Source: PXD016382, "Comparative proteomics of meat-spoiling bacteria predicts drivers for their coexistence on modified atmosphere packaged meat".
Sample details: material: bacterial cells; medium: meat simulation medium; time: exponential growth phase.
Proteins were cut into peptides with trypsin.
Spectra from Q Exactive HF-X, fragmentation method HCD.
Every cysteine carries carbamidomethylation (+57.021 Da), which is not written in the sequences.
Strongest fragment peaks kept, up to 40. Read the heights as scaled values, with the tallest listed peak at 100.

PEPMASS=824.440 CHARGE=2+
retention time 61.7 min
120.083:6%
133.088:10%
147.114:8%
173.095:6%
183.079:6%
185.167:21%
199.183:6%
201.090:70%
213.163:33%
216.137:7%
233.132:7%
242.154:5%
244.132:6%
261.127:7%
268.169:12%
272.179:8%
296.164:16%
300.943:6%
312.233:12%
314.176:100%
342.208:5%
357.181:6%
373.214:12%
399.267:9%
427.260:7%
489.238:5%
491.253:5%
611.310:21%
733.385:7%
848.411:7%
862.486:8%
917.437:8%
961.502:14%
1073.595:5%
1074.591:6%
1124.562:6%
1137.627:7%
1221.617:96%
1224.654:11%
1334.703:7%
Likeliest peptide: EAIIPYLDELADSAK (high)
Chemical formula: C74H118N16O26 | Share of listed intensity explained: 67% | Backbone bonds with an ion: 9 of 14 | Source protein: Shikimate dehydrogenase (NADP(+)) (aroE, A0A1D2LAQ0) | Order not fixed by the main ion series: E1-A2, E9-L10, A11-A14
What each peak is:
147.114	y1 +K
491.253	y5
733.385	y7 +EL
848.411	y8 +D
961.502	y9 +L
1124.562	y10 +Y
1221.617	y11 +P
611.310	y11++
1334.703	y12 +I
201.090	b2 +EA
314.176	b3 +I
427.260	b4 +I
183.079	b2-H2O
296.164	b3-H2O
173.095	a2
399.267	a4
233.132	internal PY-CO
261.127	internal PY
489.238	internal PYLD
Likely also present: IVVLSGFAGNVLAFNK (2+), giving b2 213.163, b3 312.233, y8 862.486, y11 1137.627, y12 1224.654